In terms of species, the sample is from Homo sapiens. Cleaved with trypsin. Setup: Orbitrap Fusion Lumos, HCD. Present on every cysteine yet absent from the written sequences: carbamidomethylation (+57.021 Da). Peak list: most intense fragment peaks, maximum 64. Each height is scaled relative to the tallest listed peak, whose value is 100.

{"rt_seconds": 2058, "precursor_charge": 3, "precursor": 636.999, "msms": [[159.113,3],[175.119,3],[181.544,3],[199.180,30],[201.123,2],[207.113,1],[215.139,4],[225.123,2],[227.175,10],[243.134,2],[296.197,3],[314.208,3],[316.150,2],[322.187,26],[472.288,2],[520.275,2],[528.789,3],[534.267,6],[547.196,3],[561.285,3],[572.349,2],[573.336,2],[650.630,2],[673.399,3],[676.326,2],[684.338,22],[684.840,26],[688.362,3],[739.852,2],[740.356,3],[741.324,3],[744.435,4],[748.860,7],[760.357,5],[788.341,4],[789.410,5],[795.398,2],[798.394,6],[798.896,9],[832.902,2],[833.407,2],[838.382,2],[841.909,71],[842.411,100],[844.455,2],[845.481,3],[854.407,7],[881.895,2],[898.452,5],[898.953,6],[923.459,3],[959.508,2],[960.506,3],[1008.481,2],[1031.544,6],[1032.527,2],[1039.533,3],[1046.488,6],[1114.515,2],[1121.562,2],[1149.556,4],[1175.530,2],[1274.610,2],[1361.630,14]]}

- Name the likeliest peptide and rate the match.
  LISVEPRPEQPEPDFR [firm]

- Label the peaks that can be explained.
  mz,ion
175.119,y1
199.180,a2
201.123,internal IS
227.175,b2
296.197,b3-H2O
314.208,b3
316.150,internal SVE
322.187,y2
534.267,y4
684.338,y11++
684.840,y11++ isotope
688.362,b12++
739.852,y12-H2O++
740.356,y12-H2O++ isotope
748.860,y12++
760.357,y6
798.394,y13++
798.896,y13++ isotope
832.902,y14-H2O++
833.407,y14-H2O++ isotope
841.909,y14++
842.411,y14++ isotope
898.452,y15++
898.953,y15++ isotope
1114.515,y9

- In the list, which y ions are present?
  y1, y2, y4, y6, y9, y11, y12, y13, y14 and y15.

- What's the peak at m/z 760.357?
  m/z 760.357 is due to y6, that is, the last 6 residues (PEPDFR), charge 1+.

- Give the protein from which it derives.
  Unconventional myosin-Ig (MYO1G, B0I1T2), residues 990 to 1005.

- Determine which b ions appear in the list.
  b2, b3 and b12.